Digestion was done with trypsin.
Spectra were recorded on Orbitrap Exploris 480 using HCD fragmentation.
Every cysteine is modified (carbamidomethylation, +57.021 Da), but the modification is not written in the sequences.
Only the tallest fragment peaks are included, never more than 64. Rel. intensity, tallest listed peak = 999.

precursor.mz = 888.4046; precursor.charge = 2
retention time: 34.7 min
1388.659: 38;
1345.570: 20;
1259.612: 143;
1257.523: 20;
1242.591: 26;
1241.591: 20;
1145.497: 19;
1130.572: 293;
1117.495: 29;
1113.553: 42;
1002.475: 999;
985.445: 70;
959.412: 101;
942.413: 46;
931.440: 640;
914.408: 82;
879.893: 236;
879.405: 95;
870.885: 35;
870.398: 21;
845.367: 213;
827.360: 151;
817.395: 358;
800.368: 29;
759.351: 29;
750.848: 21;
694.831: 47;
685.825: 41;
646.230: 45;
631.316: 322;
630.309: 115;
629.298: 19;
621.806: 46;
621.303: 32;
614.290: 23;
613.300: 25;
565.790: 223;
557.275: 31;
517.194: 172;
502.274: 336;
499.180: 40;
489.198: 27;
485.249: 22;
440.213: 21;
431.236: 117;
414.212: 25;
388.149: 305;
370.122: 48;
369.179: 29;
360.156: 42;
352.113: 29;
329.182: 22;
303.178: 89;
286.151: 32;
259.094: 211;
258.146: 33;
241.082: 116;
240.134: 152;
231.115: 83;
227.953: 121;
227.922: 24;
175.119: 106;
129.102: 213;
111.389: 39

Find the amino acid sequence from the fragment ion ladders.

Precursor m/z = 888.4046, charge = 2+, neutral mass = 1774.795 Da.

y ions in order from the C-terminus, measured from water plus a proton (19.018):
y1 175.119: +156.101 = R
y2 303.178: +128.059 = Q
y3 431.236: +128.058 = Q
y4 502.274: +71.038 = A
y5 631.316: +129.042 = E
y6 817.395: +186.079 = W
y7 931.440: +114.045 = N
y8 1002.475: +71.035 = A
y9 1130.572: +128.097 = K
y10 1259.612: +129.040 = E
y11 1388.659: +129.047 = E
From the last y ion up to MH+: 387.14 = a gap, left open

b series (read from the N-terminus; start 1.007, a proton):
b ion 388.149: +387.142 = a gap, left open
b ion 517.194: +129.045 = E
b ion 646.230: +129.036 = E
b ion 845.367: +199.137 = possibly A + K (order not shown)
b ion 959.412: +114.045 = N
b ion 1145.497: +186.085 = W
b ion 1345.570: +200.073 = possibly A + E (order not shown)
From the final b ion to the whole peptide (MH+ minus water): 412.22 = a gap, left open

Together the steps give [gap 387.142]EEKANWEAQQR, with each open stretch written as its mass.

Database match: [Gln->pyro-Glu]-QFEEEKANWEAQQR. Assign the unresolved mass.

387.142 = [Gln->pyro-Glu]-QFE (calculated 387.143)
Its calculated mass is 1774.791 Da, and the precursor gives 1774.795.

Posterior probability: 99%
Ions assigned: y1 (175.119), a2 (231.115), EK-H2O internal (240.134), EE-H2O internal (241.082), EK internal (258.146), EE internal (259.094), y2-NH3 (286.151), y2 (303.178), EKA internal (329.182), a3 (360.156), b3 (388.149), y3-NH3 (414.212), y3 (431.236), y4-NH3 (485.249), a4 (489.198), b4-H2O (499.180), y4 (502.274), b4 (517.194), y9-NH3 2+ (557.275), y9 2+ (565.790), y5-H2O (613.300), y5-NH3 (614.290), y10-H2O 2+ (621.303), y10-H2O 2+ isotope (621.806), y10 2+ (630.309), y5 (631.316), b5 (646.230), y11-H2O 2+ (685.825), y11 2+ (694.831), y12 2+ (759.351), y6-NH3 (800.368), y6 (817.395), b7-H2O (827.360), b7 (845.367), prec-H2O 2+ (879.405), prec-NH3 2+ (879.893), y7-NH3 (914.408), y7 (931.440), b8 (959.412), y8-NH3 (985.445), y8 (1002.475), y9-NH3 (1113.553), a9 (1117.495), y9 (1130.572), b9 (1145.497), y10-H2O (1241.591), y10-NH3 (1242.591), y10 (1259.612), b11 (1345.570), y11 (1388.659)